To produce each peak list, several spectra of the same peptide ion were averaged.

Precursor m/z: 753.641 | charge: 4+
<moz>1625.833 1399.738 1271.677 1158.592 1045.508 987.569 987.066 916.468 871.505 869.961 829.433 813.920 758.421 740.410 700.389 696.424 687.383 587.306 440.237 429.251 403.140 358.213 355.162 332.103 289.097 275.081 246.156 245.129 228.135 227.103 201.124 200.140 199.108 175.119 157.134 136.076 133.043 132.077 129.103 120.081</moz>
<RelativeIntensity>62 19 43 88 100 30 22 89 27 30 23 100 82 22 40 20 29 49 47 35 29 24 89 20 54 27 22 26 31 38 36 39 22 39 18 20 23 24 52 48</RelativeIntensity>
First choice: NSKPFIAINC[Carbamidomethyl]GALPEQLLESELFGHAR, 99%
Calculated monoisotopic mass: 3010.5335 Da; Share of listed intensity explained: 80%; Source protein: Transcriptional regulatory protein GlrR (glrR, P0AFU4); Position in protein: 184-210; Residues whose order the peaks leave open: N1-I6, N9-A12, P14-E15, G24-H25
Annotated peaks:
175.119	y1
246.156	y2
440.237	y4
587.306	y5
700.389	y6
829.433	y7
916.468	y8
1045.508	y9
1158.592	y10
1271.677	y11
1399.738	y12
1625.833	y14
869.961	y15++
687.383	b6
758.421	b7
871.505	b8
740.410	b7-H2O
199.108	internal PE-CO
200.140	internal IN-CO
227.103	internal PE
228.135	internal IN
245.129	internal PF
275.081	internal NC[Carbamidomethyl]
289.097	internal C[Carbamidomethyl]GA
332.103	internal NC[Carbamidomethyl]G
355.162	internal PEQ
358.213	internal PFI
403.140	internal NC[Carbamidomethyl]GA
429.251	internal PFIA
120.081	Imm-F
133.043	Imm-C(cam)

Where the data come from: Sample: Escherichia coli. The fragments were produced by HCD.